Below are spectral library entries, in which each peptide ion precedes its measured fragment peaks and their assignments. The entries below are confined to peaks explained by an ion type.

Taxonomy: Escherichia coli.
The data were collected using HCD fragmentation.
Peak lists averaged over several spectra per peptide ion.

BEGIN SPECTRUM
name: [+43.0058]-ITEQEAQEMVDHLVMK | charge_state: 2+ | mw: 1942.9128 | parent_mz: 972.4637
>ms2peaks
147.113, 500 (y1)
157.097, 582 (b1)
203.103, 170 (TE-CO internal)
213.087, 219 (TE-H2O internal)
230.114, 231 (EQ-CO internal)
231.098, 488 (TE internal)
240.098, 394 (EQ-H2O internal)
240.134, 485 (b2-H2O)
258.109, 833 (EQ internal)
258.145, 459 (b2)
278.154, 771 (y2)
329.146, 342 (QEA internal)
359.156, 652 (TEQ internal)
369.177, 488 (b3-H2O)
377.222, 421 (y3)
387.189, 306 (b3)
465.246, 188 (VDHL internal)
488.198, 420 (TEQE internal)
490.306, 257 (y4)
515.245, 182 (b4)
627.365, 695 (y5)
644.288, 457 (b5)
742.392, 554 (y6)
770.370, 135 (y13-H2O(2+))
770.863, 264 (y13-NH3(2+))
779.375, 139 (y13(2+))
841.460, 369 (y7)
894.416, 370 (y15(2+))
1083.525, 205 (y9-H2O)
1101.542, 692 (y9)
1211.593, 127 (y10-H2O)
1212.577, 384 (y10-NH3)
1229.603, 553 (y10)
1283.604, 128 (y11-NH3)
1300.639, 999 (y11)
1429.681, 608 (y12)
1540.715, 241 (y13-NH3)
1557.742, 204 (y13)
END SPECTRUM
Estimated confidence: secure

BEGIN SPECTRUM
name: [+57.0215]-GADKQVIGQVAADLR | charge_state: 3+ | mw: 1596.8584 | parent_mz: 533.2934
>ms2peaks
143.118, 59 (IG-CO internal)
158.092, 90 (a2)
171.113, 80 (IG internal)
175.119, 234 (y1)
186.087, 236 (b2)
258.108, 42 (AAD internal)
271.176, 52 (y2-NH3)
285.156, 39 (GQV internal)
288.203, 999 (y2)
299.171, 58 (IGQ internal)
328.671, 39 (b6(2+))
377.714, 42 (y7-H2O(2+))
385.214, 43 (b7(2+))
403.230, 90 (y3)
412.181, 72 (b4-NH3)
429.210, 63 (b4)
474.267, 232 (y4)
528.280, 48 (y5-NH3)
540.241, 56 (b5-NH3)
545.304, 845 (y5)
557.267, 249 (b5)
628.343, 82 (a6)
639.310, 74 (b6-NH3)
644.373, 418 (y6)
656.336, 621 (b6)
755.405, 46 (y7-NH3)
769.420, 162 (b7)
772.432, 83 (y7)
812.426, 130 (y8-NH3)
826.441, 78 (b8)
829.453, 412 (y8)
954.500, 123 (b9)
END SPECTRUM
Estimated confidence: probable

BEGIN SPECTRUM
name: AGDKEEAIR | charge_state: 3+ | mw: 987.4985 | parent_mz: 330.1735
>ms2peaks
101.071, 154 (a2)
102.055, 108 (E immonium)
112.087, 148 (R-NH3 immonium)
129.066, 123 (b2)
158.092, 177 (y1-NH3)
175.119, 817 (y1)
271.176, 121 (y2-NH3)
288.203, 176 (y2)
359.238, 382 (y3)
364.701, 140 (y6-NH3(2+))
373.214, 208 (y6(2+))
459.237, 120 (y8(2+))
470.272, 140 (y4-H2O)
471.268, 78 (y4-H2O isotope)
488.283, 593 (y4)
599.315, 215 (y5-H2O)
617.325, 999 (y5)
745.419, 105 (y6)
END SPECTRUM
Estimated confidence: secure

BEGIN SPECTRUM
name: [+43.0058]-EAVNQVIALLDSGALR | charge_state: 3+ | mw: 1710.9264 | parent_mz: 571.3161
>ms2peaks
145.061, 397 (a1)
173.057, 896 (b1)
175.120, 231 (y1)
226.082, 81 (b2-H2O)
243.110, 360 (NQ internal)
244.094, 577 (b2)
342.177, 286 (VNQ internal)
343.162, 212 (b3)
413.220, 85 (AVNQ internal)
416.264, 174 (y4)
455.263, 92 (NQVI internal)
503.296, 730 (y5)
585.264, 215 (b5)
618.324, 999 (y6)
684.333, 237 (b6)
731.409, 601 (y7)
844.491, 313 (y8)
915.531, 560 (y9)
1028.613, 412 (y10)
1127.679, 115 (y11)
END SPECTRUM
Estimated confidence: secure

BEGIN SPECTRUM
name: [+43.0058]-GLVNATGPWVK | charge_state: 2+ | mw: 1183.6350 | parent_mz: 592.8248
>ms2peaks
129.102, 51 (y1-H2O)
130.086, 83 (y1-NH3)
147.113, 141 (y1)
155.081, 21 (GP internal)
159.091, 58 (W immonium)
186.087, 34 (NA internal)
186.123, 189 (a2)
214.118, 999 (b2)
246.181, 76 (y2)
256.147, 37 (PW-CO internal)
284.139, 79 (PW internal)
285.155, 26 (y5-NH3(2+))
285.192, 94 (a3)
313.187, 224 (b3)
327.202, 26 (LVN internal)
341.158, 92 (GPW internal)
383.207, 44 (PWV internal)
427.230, 45 (b4)
432.259, 24 (y3)
440.229, 42 (GPWV internal)
442.206, 35 (TGPW internal)
481.240, 21 (b5-NH3)
498.267, 87 (b5)
529.313, 171 (y4)
586.334, 267 (y5)
687.381, 288 (y6)
758.417, 218 (y7)
854.452, 40 (y8-H2O)
855.436, 115 (y8-NH3)
872.461, 534 (y8)
954.503, 57 (y9-NH3)
971.528, 102 (y9)
END SPECTRUM
Estimated confidence: secure